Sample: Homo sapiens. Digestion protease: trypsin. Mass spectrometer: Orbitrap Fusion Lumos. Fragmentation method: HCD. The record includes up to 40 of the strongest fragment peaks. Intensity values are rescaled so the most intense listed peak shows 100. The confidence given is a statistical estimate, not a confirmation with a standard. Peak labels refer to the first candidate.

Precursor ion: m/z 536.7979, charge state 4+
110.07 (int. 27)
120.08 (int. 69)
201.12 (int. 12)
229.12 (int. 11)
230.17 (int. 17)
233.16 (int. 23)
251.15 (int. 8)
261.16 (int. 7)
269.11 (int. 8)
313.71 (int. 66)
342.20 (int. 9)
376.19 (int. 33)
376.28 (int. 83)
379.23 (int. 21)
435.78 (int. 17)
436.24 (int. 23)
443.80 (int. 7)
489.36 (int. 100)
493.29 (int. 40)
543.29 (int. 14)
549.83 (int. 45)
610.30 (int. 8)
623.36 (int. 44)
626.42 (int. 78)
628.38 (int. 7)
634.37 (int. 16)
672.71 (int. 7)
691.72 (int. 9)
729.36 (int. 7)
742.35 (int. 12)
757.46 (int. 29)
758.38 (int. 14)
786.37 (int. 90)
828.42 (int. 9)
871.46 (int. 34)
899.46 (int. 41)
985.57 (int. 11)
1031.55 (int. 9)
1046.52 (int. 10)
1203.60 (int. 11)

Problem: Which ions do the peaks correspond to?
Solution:
376.28: y1
489.36: y2
626.42: y3
313.71: y3 2+
757.46: y4
379.23: y4 2+
435.78: y5 2+
985.57: y6
493.29: y6 2+
549.83: y7 2+
623.36: y8 2+
634.37: y14 3+
672.71: y15 3+
691.72: y16 3+
786.37: b8
899.46: b9
1046.52: b10
610.30: b6-H2O
758.38: a8
871.46: a9
201.12: DL-CO internal
229.12: DL internal
233.16: IF-CO internal
251.15: HL internal
261.16: IF internal
269.11: MH internal
342.20: LDL internal
376.19: FLD internal
110.07: imm H
120.08: imm F
230.17: tag ion

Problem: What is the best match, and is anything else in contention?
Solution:
#1 AGDLRDTGIFLDLMHLK(tmt) (confident)

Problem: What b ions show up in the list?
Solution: b8, b9 and b10.

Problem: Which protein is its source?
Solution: X-ray repair cross-complementing protein 6 (XRCC6, P12956), residues 190 to 206.

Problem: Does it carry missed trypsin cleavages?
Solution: The sequence shows 1: after R5.

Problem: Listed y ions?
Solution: y1, y2, y3, y4, y5, y6, y7, y8, y14, y15 and y16.